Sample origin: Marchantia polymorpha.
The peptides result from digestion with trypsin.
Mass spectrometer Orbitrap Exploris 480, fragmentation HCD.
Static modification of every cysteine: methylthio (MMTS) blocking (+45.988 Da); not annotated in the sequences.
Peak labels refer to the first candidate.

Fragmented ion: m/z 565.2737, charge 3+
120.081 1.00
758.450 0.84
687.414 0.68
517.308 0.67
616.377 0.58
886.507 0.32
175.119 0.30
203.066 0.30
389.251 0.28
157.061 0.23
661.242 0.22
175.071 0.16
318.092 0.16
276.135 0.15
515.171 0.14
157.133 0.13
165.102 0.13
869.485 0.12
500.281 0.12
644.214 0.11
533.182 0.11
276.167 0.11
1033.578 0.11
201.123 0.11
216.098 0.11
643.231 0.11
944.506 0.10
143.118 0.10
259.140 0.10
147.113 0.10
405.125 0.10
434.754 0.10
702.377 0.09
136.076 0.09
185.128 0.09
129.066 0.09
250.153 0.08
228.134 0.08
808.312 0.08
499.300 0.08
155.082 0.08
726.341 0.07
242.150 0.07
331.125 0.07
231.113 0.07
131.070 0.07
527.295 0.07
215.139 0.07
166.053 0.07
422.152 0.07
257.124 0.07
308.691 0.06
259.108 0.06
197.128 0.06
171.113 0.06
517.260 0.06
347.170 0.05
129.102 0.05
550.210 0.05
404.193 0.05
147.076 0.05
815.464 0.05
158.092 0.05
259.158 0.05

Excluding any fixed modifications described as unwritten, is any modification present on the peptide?
No modification to report.

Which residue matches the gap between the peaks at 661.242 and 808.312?
A difference of 147.070 is observed; it matches phenylalanine (F), residue mass 147.068.

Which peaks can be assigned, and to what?
120.081 [imm(F)], 758.450 [y7], 687.414 [y6], 517.308 [y4], 616.377 [y5], 886.507 [y8], 175.119 [y1], 203.066 [b2], 389.251 [y3], 661.242 [b6], 175.071 [a2], 318.092 [b3], 276.135 [int QF], 515.171 [b5-H2O], 869.485 [y8-NH3], 500.281 [y4-NH3], 644.214 [b6-NH3], 533.182 [b5], 276.167 [y2], 1033.578 [y9], 216.098 [int SQ], 643.231 [b6-H2O], 143.118 [int AV-CO], 259.140 [y2-NH3], 405.125 [b4], 434.754 [y8-H2O++], 250.153 [y4-H2O++], 228.134 [int VQ], 808.312 [b7], 499.300 [y4-H2O], 242.150 [int QL], 331.125 [int DSQ], 215.139 [int LT], 257.124 [int QQ], 308.691 [y5++], 197.128 [int LT-H2O], 171.113 [int AV], 347.170 [int FQA], 404.193 [int QQF], 158.092 [y1-NH3], 259.158 [y4++]

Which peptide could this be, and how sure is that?
1. SDDSQQFQAAVQLTR [high, 99%]

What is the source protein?
Uncharacterized protein (Mp_4g15120, A0AAF6BA33), residues 724 to 738; number of other genes with the same peptide: 1.

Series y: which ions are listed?
y1, y2, y3, y4, y5, y6, y7, y8 and y9.

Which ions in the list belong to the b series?
b2, b3, b4, b5, b6 and b7.

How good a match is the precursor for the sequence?
Theoretical m/z = 565.2762, thus error = -4.4 ppm.